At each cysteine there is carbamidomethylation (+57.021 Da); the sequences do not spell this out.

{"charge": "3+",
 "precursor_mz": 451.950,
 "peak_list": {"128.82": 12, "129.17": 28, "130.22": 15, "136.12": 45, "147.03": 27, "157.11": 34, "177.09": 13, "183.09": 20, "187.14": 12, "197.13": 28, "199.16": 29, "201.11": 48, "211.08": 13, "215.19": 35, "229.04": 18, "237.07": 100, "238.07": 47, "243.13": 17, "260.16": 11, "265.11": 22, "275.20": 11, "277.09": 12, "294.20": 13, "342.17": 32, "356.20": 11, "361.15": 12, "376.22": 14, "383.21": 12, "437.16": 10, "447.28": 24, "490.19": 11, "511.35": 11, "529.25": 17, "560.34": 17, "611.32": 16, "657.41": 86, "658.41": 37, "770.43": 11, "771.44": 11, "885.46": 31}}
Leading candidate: EIIIDLPLATKK
Reliability: 0.99
Elemental formula: C63H112N14O18
Share of listed intensity explained: 33%
Backbone bonds with an ion: 10 of 11
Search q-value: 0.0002
From protein: Photosystem I reaction center subunit III (Tery_1634, Q115B4)
Observed mass: 1352.828 Da
Interpreted peaks: {"657.41": "y6", "658.41": "y6 M+1", "215.19": "a2", "885.46": "y8", "147.03": "y1", "447.28": "y4", "560.34": "y5", "243.13": "b2", "376.22": "y3", "770.43": "y7", "275.20": "y2", "356.20": "b3"}

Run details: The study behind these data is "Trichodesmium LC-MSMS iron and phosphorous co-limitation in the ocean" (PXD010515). Organism: Trichodesmium erythraeum IMS101. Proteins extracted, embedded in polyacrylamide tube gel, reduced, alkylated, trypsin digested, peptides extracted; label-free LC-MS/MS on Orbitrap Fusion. Experimental condition: strain: IMS101. The protein sample was treated with trypsin for digestion. Spectra were acquired on Orbitrap Fusion. Fragment masses are of low resolution, good to about 0.5 m/z.